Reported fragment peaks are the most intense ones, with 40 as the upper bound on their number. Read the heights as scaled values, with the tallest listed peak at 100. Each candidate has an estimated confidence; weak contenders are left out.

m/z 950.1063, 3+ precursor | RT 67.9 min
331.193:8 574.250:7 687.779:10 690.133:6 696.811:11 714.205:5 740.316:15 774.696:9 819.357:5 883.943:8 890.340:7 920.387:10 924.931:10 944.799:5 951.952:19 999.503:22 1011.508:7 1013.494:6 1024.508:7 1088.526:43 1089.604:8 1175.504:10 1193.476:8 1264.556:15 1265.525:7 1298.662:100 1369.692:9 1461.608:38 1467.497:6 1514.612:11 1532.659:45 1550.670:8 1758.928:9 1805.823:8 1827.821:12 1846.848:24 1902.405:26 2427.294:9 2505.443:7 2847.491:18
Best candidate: (+42.01)-TAEEM(+15.99)KATESGAQSAPLPM(+15.99)EGVDISPK
How sure: high
Next best: none close
Mods: acetylation on the N-terminus, oxidation on M5 and oxidation on M19
Calculated mass: 2847.3154 Da
Share of listed intensity explained: 54%
Cleavages seen: 9 of 26
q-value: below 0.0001
Taxon: Homo sapiens
Neutral mass: 2847.297 Da
Residues whose order the peaks leave open: T1-A7, E9-G11, P16-L17, P18-I24, S25-K27
Annotated peaks: 331.193 y3 | 696.811 b13 2+ | 740.316 b14 2+ | 819.357 b7 | 920.387 b8 | 1088.526 y10 | 1175.504 b11-H2O | 1193.476 b11 | 1264.556 b12 | 1298.662 y12 | 1369.692 y13 | 1461.608 b14-H2O | 1532.659 b15-H2O | 1550.670 b15

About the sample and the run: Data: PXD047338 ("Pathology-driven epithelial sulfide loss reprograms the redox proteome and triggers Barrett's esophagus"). Sample organism: Homo sapiens. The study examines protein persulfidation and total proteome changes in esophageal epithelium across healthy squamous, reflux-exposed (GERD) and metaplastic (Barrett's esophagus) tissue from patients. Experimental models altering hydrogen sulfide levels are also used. Sample conditions: material: esophageal biopsy. Proteolytic enzyme: trypsin. Instrument: timsTOF Pro 2.